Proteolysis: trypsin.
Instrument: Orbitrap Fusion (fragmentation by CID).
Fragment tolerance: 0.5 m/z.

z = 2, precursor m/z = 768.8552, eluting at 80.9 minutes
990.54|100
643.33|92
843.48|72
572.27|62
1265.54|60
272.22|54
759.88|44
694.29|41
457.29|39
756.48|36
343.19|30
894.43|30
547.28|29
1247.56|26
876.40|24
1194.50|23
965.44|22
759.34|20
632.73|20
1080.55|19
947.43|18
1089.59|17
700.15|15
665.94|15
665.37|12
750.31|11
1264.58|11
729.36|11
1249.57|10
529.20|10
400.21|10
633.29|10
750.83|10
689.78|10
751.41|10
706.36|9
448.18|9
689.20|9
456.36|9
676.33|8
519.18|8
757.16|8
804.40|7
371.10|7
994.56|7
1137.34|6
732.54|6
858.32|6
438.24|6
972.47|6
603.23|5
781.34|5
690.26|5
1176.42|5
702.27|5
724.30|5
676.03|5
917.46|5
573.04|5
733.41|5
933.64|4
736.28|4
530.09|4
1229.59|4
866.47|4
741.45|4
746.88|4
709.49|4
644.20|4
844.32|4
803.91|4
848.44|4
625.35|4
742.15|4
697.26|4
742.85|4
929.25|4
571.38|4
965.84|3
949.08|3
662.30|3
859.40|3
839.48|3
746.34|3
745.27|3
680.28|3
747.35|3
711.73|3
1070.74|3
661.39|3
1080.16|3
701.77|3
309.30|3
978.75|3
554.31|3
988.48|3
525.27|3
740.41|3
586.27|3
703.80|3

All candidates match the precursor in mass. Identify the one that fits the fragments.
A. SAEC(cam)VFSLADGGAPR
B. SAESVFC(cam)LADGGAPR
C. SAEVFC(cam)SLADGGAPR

Chosen: A (SAEC(cam)VFSLADGGAPR). The b and y ions that match come to 23 for A, 17 for B and 19 for C.

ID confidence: firm
Interpreted peaks: y10 at 990.54, y7 at 643.33, y9 at 843.48, y6 at 572.27, b13 at 1265.54, y2 at 272.22, prec-H2O^2+ at 759.88, b6 at 694.29, y5 at 457.29, y8 at 756.48, y3 at 343.19, b8 at 894.43, b5 at 547.28, b13-H2O at 1247.56, b8-H2O at 876.40, b12 at 1194.50, b9 at 965.44, b10 at 1080.55, b9-H2O at 947.43, y11 at 1089.59, y12 at 1249.57, b5-H2O at 529.20, y4 at 400.21, y13^2+ at 689.78, b4 at 448.18, b6-H2O at 676.33, a5 at 519.18, y10-H2O at 972.47, b7 at 781.34, b5-H2O iso1 at 530.09, a8 at 866.47, y7 iso1 at 644.20, y9 iso1 at 844.32, y6-H2O at 554.31